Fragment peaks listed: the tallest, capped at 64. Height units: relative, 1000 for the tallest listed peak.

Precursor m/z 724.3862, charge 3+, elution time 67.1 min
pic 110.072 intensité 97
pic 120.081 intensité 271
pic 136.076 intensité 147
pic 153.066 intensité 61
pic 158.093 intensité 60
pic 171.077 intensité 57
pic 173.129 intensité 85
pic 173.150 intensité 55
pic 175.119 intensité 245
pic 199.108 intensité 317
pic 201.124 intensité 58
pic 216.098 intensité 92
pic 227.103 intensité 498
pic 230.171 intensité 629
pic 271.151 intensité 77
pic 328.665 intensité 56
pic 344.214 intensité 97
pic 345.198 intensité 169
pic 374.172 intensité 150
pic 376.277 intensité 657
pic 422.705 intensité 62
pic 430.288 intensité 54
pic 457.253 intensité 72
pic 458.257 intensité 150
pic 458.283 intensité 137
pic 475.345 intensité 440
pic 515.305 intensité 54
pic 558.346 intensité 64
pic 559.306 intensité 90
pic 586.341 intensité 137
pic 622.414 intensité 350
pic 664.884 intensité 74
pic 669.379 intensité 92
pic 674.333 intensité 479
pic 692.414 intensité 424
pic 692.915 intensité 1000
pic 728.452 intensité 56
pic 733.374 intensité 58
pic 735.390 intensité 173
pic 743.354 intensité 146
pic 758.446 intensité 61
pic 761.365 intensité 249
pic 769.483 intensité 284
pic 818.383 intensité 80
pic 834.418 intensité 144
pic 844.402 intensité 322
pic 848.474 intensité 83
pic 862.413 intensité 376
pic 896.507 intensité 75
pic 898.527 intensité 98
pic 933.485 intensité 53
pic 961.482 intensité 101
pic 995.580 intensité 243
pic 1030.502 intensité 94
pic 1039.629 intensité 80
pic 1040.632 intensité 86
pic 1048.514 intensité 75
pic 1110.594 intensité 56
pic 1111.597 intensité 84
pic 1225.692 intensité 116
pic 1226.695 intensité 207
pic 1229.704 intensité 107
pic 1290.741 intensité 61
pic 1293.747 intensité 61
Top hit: [+229.1629]-NNTDSTVSQPEFFVK[+229.1629]
Match confidence: high, 99%
Mods: a TMT 6/10/11-plex tag on the N-terminus and a TMT 6/10/11-plex tag on K15
Molecular formula: C91[13C]8H153N21[15N]2O31
Calculated monoisotopic mass: 2170.1312 Da
Error: +2.6 ppm
Intensity explained: 59%
Bond coverage: 14 of 14
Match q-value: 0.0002
Source protein: Transcription factor (stwl, Q24156)
Organism: Drosophila melanogaster
Order not fixed by the main ion series: none
Explained peaks:
* 120.081 = immonium F
* 173.129 = int(TV-CO)
* 199.108 = int(PE-CO)
* 201.124 = int(TV)
* 216.098 = int(NT)
* 227.103 = int(PE)
* 230.171 = whole tag
* 344.214 = b1
* 374.172 = int(PEF)
* 376.277 = y1
* 458.257 = b2
* 475.345 = y2
* 559.306 = b3
* 622.414 = y3
* 674.333 = b4
* 733.374 = a5
* 743.354 = b5-H2O
* 761.365 = b5
* 769.483 = y4
* 834.418 = a6
* 844.402 = b6-H2O
* 862.413 = b6
* 898.527 = y5
* 933.485 = a7
* 961.482 = b7
* 995.580 = y6
* 1030.502 = b8-H2O
* 1048.514 = b8

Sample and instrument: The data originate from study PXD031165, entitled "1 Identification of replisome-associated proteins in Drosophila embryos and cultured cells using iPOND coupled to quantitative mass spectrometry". Species of origin: Drosophila melanogaster. Experimental condition: extract: iPOND streptavidin pull-down of EdU-labelled nascent chromatin; multiplexed conditions: EdU pulse and thymidine chase replicates. Proteins were digested with trypsin. Fragmentation | HCD.